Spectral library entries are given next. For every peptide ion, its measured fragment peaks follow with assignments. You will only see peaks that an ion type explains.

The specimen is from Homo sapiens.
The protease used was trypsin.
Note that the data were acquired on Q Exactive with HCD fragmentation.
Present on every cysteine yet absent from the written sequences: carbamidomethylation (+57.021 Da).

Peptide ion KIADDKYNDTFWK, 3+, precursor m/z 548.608
120.081	44	immonium F
129.102	100	y1-H2O
130.086	23	y1-NH3
136.076	32	immonium Y
147.113	20	y1
159.091	51	immonium W
316.165	4	y2-NH3
333.193	23	y2
480.260	7	y3
581.305	7	y4
696.335	7	y5
810.377	9	y6
973.432	10	y7
Estimated confidence: 99%